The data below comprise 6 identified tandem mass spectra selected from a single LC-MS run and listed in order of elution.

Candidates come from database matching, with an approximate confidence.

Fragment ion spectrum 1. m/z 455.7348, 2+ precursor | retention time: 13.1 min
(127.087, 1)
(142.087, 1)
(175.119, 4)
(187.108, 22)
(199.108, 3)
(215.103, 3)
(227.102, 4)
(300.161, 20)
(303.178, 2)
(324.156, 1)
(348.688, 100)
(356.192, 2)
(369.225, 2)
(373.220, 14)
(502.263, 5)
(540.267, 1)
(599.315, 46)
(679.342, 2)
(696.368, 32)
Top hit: DVPPEPTR (0.99)
Source protein: Zinc finger protein 408 (ZNF408, Q9H9D4)
Peak identities:
m/z 175.119: y1
m/z 187.108: a2
m/z 199.108: int PT
m/z 215.103: b2
m/z 227.102: int PE
m/z 300.161: y5++
m/z 324.156: int PPE
m/z 348.688: y6++
m/z 356.192: y3-NH3
m/z 373.220: y3
m/z 502.263: y4
m/z 599.315: y5
m/z 679.342: y6-NH3
m/z 696.368: y6

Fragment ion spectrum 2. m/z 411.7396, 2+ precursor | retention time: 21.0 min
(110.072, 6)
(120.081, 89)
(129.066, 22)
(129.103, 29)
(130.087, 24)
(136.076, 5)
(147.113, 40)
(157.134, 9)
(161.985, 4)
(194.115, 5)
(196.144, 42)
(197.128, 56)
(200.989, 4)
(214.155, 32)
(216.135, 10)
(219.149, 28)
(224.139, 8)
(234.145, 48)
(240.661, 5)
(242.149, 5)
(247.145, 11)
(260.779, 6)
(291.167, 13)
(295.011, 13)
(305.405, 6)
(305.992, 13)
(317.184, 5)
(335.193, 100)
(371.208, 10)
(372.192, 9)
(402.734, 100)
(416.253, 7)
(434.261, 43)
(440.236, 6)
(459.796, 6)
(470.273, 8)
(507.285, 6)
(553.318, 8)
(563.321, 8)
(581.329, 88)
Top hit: QIFVTSK (0.99)
Source protein: Low-density lipoprotein receptor-related protein 1B (LRP1B, Q9NZR2)
Peak identities:
m/z 120.081: Imm-F
m/z 129.103: y1-H2O
m/z 130.087: y1-NH3
m/z 147.113: y1
m/z 214.155: a2
m/z 216.135: y2-H2O
m/z 219.149: int FV-CO
m/z 224.139: b2-H2O
m/z 234.145: y2
m/z 242.149: b2
m/z 247.145: int FV
m/z 291.167: y5++
m/z 317.184: y3-H2O
m/z 335.193: y3
m/z 371.208: b3-H2O
m/z 372.192: b3-NH3
m/z 402.734: precursor-H2O++
m/z 416.253: y4-H2O
m/z 434.261: y4
m/z 470.273: b4-H2O
m/z 563.321: y5-H2O
m/z 581.329: y5

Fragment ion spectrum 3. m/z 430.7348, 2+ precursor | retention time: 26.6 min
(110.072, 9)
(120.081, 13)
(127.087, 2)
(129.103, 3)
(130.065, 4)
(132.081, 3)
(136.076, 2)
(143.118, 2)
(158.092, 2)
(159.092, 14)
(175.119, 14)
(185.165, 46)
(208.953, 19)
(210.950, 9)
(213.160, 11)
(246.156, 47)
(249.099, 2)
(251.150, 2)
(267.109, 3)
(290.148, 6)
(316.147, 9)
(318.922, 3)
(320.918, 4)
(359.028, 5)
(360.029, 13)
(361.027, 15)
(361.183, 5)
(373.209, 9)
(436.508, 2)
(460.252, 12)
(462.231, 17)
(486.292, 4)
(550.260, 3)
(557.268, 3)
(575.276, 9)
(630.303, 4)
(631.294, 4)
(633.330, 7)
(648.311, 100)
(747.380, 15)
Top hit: IVWTDAR (0.99)
Source protein: Low-density lipoprotein receptor-related protein 1B (LRP1B, Q9NZR2)
Peak identities:
m/z 158.092: y1-NH3
m/z 159.092: Imm-W
m/z 175.119: y1
m/z 185.165: a2
m/z 213.160: b2
m/z 246.156: y2
m/z 316.147: y5-NH3++
m/z 361.183: y3
m/z 462.231: y4
m/z 630.303: y5-H2O
m/z 648.311: y5
m/z 747.380: y6

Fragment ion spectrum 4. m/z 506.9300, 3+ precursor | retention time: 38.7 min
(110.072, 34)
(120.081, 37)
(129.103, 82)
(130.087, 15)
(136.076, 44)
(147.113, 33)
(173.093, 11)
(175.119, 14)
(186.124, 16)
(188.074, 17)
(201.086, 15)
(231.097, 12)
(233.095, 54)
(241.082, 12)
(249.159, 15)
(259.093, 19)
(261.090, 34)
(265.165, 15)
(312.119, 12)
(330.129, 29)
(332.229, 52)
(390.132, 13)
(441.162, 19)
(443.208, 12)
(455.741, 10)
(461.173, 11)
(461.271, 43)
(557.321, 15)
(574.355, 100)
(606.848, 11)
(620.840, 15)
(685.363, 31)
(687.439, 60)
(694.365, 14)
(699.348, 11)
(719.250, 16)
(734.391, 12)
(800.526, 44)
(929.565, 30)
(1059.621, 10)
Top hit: MEEAEELLLEGKK (0.99)
Source protein: Zinc finger protein 408 (ZNF408, Q9H9D4)
Peak identities:
m/z 129.103: y1-H2O
m/z 130.087: y1-NH3
m/z 147.113: y1
m/z 173.093: int EA-CO
m/z 186.124: int GK
m/z 201.086: int EA
m/z 231.097: int EE-CO
m/z 233.095: a2
m/z 241.082: int EE-H2O
m/z 259.093: int EE
m/z 261.090: b2
m/z 312.119: int EEA-H2O
m/z 330.129: int EEA
m/z 332.229: y3
m/z 390.132: b3
m/z 461.173: b4
m/z 461.271: y4
m/z 557.321: y5-NH3
m/z 574.355: y5
m/z 620.840: y11-H2O++
m/z 685.363: y12-H2O++
m/z 687.439: y6
m/z 694.365: y12++
m/z 719.250: b6
m/z 800.526: y7
m/z 929.565: y8

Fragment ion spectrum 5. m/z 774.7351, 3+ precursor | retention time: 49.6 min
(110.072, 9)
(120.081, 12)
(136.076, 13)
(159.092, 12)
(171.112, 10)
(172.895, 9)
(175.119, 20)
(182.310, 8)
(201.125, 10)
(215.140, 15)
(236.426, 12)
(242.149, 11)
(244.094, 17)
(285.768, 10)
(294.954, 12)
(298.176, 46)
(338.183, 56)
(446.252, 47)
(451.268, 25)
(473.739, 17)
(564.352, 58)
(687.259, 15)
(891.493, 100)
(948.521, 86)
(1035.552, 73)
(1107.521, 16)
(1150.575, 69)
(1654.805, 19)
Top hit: ITTLQLSATDQDSGPTELIYR (0.90)
Source protein: Extracellular matrix organizing protein FRAS1 (FRAS1, Q86XX4)
Peak identities:
m/z 136.076: Imm-Y
m/z 175.119: y1
m/z 201.125: int LS
m/z 215.140: b2
m/z 242.149: int LQ
m/z 244.094: int DQ
m/z 298.176: b3-H2O
m/z 338.183: y2
m/z 446.252: y7++
m/z 451.268: y3
m/z 564.352: y4
m/z 891.493: y7
m/z 948.521: y8
m/z 1035.552: y9
m/z 1150.575: y10

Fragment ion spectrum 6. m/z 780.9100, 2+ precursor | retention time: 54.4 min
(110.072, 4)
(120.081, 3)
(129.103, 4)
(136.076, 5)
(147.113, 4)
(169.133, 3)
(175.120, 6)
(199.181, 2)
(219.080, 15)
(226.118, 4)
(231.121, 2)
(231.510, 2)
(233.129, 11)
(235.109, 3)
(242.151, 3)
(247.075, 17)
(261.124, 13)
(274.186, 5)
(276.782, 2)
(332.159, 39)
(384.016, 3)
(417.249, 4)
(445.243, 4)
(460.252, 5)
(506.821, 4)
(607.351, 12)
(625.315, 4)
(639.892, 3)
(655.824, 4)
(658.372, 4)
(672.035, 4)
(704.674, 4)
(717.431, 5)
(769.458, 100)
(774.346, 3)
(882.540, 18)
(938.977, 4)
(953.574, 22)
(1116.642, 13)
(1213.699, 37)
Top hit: DMTPYALPVIGEVR (0.99)
Source protein: WD repeat and coiled-coil-containing protein (WDCP, Q9H6R7)
Peak identities:
m/z 136.076: Imm-Y
m/z 175.120: y1
m/z 219.080: a2
m/z 233.129: int PY-CO
m/z 235.109: int YA
m/z 247.075: b2
m/z 261.124: int PY
m/z 274.186: y2
m/z 332.159: int PYA
m/z 445.243: int PYAL
m/z 460.252: y4
m/z 607.351: y11++
m/z 769.458: y7
m/z 774.346: b7-H2O
m/z 882.540: y8
m/z 953.574: y9
m/z 1116.642: y10
m/z 1213.699: y11

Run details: The biological source of the sample is Homo sapiens. Peptides were generated by digestion with trypsin. Fragmentation was done with HCD.